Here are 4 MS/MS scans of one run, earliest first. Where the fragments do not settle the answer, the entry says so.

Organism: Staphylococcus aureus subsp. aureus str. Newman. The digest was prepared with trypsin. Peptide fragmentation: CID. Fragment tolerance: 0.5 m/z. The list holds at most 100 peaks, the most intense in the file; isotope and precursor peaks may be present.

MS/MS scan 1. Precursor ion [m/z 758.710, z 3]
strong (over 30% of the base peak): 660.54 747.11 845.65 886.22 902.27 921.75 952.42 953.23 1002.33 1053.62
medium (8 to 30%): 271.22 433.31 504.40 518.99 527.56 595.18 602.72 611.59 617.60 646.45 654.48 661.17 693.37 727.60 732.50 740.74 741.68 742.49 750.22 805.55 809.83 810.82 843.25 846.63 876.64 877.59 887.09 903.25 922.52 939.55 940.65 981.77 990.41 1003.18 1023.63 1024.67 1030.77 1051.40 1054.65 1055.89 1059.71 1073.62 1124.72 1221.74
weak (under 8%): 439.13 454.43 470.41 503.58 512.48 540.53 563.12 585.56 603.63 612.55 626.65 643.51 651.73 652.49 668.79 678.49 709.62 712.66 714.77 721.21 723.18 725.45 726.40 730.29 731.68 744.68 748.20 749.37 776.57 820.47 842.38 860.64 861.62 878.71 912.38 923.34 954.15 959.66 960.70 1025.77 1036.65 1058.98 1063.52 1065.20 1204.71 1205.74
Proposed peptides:
1. (+26.02)-IGVHASSFNNPTFTEEQNKK (medium)
Assignments:
  433.31 b4
  470.41 b9++
  504.40 b5
  527.56 b10++
  611.59 y10++
  617.60 b12-H2O++
  646.45 y5
  660.54 y17+++
  678.49 b7
  725.45 y12++
  741.68 b14-H2O++
  876.64 y7
  877.59 y7 iso1
  886.22 y15++
  921.75 y16++
  939.55 b9
  940.65 b9 iso1
  1023.63 y8
  1024.67 y8 iso1
  1030.77 y18-H2O++
  1053.62 b10
  1054.65 b10 iso1
  1124.72 y9
  1204.71 y10-NH3
  1205.74 y10-NH3 iso1
  1221.74 y10

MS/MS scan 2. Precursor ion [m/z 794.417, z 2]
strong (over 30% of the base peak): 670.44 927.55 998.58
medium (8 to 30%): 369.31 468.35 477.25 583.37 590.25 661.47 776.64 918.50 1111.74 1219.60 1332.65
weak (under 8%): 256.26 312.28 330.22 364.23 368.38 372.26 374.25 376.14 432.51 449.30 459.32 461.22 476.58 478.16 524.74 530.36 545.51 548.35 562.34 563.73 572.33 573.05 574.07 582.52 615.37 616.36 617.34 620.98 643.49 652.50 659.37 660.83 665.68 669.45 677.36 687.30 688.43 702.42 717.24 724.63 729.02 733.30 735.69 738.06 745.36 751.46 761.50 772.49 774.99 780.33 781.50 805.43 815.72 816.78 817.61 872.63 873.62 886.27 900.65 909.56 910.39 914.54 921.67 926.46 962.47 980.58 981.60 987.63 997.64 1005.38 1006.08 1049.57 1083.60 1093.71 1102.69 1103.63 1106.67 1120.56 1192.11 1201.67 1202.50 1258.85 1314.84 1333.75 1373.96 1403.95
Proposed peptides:
1. ITDFLAEQSDVIAR(+10.01) (high)
Bond coverage: 9 of 13
Species: Staphylococcus aureus
Order not shown by the fragments: I1-D3, E7-Q8, A13-R14
Assignments:
  256.26 y2
  312.28 b3-H2O
  330.22 b3
  369.31 y3
  449.30 a4
  459.32 b4-H2O
  468.35 y4
  477.25 b4
  478.16 b4 iso1
  562.34 a5
  572.33 b5-H2O
  583.37 y5
  590.25 b5
  643.49 b6-H2O
  652.50 y6-H2O
  661.47 b6
  670.44 y6
  772.49 b7-H2O
  909.56 y8-H2O
  910.39 y8-H2O iso1
  918.50 b8
  927.55 y8
  980.58 y9-H2O
  998.58 y9
  1093.71 y10-H2O
  1111.74 y10
  1120.56 b10
  1202.50 b11-NH3
  1219.60 b11
  1332.65 b12
  1333.75 b12 iso1

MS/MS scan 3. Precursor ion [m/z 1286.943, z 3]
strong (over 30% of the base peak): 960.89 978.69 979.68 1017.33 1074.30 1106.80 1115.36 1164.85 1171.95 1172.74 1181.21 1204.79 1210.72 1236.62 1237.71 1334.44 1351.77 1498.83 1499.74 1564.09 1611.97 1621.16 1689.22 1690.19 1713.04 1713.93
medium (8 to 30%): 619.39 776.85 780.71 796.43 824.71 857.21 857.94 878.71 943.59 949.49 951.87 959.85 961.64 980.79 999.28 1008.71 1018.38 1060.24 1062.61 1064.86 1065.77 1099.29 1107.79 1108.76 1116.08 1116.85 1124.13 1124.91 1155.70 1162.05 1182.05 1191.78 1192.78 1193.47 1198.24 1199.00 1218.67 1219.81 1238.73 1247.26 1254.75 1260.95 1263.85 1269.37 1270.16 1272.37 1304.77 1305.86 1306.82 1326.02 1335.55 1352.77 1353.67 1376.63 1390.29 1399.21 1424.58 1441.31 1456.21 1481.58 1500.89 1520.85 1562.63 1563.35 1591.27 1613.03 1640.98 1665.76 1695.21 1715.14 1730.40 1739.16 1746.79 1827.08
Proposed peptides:
1. TEHNHDSQLEINN(+0.98)EEELLTLFDEEGNEVLYRK (low)
2. TEHNHDSQLEIN(+0.98)NEEELLTLFDEEGNEVLYRK (low)
Species: Staphylococcus aureus
Assignments, taking the likeliest candidate:
  619.39 b5
  857.21 y14++
  949.49 b8
  960.89 b16++
  978.69 y8
  1008.71 b17-H2O++
  1017.33 b17++
  1062.61 b9
  1074.30 b18++
  1099.29 y18++
  1124.91 b19++
  1164.85 y29+++
  1181.21 b20++
  1210.72 y30+++
  1218.67 y10-H2O
  1219.81 y10-H2O iso1
  1236.62 y10
  1237.71 y10 iso1
  1254.75 b21++
  1304.77 b11
  1305.86 b11 iso1
  1351.77 y11
  1352.77 y11 iso1
  1376.63 b23++
  1399.21 y23++
  1441.31 b24++
  1498.83 y12
  1499.74 y12 iso1
  1563.35 y26++
  1591.27 b27++
  1611.97 y13
  1613.03 y13 iso1
  1621.16 y27++
  1640.98 b28++
  1689.22 y28++
  1713.04 y14

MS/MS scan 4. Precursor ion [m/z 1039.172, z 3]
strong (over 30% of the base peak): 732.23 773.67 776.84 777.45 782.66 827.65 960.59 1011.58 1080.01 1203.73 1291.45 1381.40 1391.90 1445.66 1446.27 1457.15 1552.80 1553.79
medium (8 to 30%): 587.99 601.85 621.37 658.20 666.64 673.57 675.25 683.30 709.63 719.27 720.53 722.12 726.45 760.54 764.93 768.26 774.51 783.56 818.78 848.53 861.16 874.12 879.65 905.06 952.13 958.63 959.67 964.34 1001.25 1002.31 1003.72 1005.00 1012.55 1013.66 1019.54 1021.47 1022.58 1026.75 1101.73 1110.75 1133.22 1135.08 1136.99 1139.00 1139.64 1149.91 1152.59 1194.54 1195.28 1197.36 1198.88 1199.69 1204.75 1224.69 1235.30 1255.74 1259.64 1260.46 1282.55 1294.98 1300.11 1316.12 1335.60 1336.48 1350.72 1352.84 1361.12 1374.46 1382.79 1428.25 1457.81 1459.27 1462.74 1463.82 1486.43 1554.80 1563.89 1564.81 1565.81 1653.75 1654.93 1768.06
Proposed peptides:
1. RSEN(+0.98)GVISNPFFLTPEESVYEAEALMGK (low)
2. RSENGVISN(+0.98)PFFLTPEESVYEAEALMGK (very low)
Assignments, taking the likeliest candidate:
  601.85 b11++
  719.27 y7
  732.23 b13++
  773.67 b14-H2O++
  776.84 y14++
  782.66 b14++
  827.65 y15++
  848.53 y8
  958.63 b9
  959.67 b9 iso1
  1003.72 b18++
  1011.58 y9
  1012.55 y9 iso1
  1080.01 y19++
  1110.75 y10
  1136.99 y20++
  1457.15 b26++
  1462.74 b13
  1552.80 y14
  1563.89 b14
  1564.81 b14 iso1
  1653.75 y15